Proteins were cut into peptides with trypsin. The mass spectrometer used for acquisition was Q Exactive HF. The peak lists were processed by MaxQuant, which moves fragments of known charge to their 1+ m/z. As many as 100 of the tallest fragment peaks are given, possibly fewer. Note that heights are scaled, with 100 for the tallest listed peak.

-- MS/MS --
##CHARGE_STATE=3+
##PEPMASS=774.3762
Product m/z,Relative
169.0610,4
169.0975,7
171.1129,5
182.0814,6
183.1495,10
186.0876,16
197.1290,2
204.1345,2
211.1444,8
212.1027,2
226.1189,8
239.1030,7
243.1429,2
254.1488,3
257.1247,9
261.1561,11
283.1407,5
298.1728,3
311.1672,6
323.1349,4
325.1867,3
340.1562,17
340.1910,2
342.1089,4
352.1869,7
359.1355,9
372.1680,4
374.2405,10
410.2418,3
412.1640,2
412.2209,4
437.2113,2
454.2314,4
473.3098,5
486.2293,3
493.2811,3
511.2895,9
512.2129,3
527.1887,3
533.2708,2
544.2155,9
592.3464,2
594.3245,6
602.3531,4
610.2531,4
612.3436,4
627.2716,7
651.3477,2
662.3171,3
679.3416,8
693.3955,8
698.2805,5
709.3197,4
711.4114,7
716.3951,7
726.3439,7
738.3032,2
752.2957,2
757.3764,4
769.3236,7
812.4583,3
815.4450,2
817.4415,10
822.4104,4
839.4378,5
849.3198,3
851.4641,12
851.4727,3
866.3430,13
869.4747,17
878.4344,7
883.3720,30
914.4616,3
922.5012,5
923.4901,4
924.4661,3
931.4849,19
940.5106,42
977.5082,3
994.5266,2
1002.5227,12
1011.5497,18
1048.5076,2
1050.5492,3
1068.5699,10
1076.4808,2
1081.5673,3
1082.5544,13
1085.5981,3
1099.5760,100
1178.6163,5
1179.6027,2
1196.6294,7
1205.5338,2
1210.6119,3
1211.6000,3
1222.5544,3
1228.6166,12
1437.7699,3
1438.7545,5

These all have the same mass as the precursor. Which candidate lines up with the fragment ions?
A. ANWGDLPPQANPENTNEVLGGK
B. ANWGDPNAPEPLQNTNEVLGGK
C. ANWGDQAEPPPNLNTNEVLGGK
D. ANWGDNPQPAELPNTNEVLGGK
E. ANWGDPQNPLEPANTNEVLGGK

E, that is, ANWGDPQNPLEPANTNEVLGGK. Matches (b and y ions) = 11 for A, 11 for B, 11 for C, 13 for D and 18 for E.

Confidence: 0.99
Interpreted peaks:
mz,ion
169.0610,b2-NH3
169.0975,PA internal
171.1129,LG internal
183.1495,PL-CO internal
186.0876,b2
204.1345,y2
211.1444,PL internal
212.1027,NP internal
226.1189,PQ internal
261.1561,y3
283.1407,PAN internal
325.1867,NPL internal
359.1355,WGD internal
372.1680,b3
374.2405,y4
412.1640,b4-NH3
454.2314,NPLE internal
473.3098,y5
527.1887,b5-NH3
544.2155,b5
602.3531,y6
627.2716,PANTNE internal
679.3416,PQNPLE internal
716.3951,y7
752.2957,b7-NH3
769.3236,b7
817.4415,y8
866.3430,b8-NH3
883.3720,b8
914.4616,y9-NH3
931.4849,y9
1002.5227,y10
1076.4808,b10-NH3
1081.5673,y11-H2O
1082.5544,y11-NH3
1099.5760,y11
1205.5338,b11-NH3
1210.6119,y12-H2O
1211.6000,y12-NH3
1222.5544,b11
1228.6166,y12
1438.7545,y14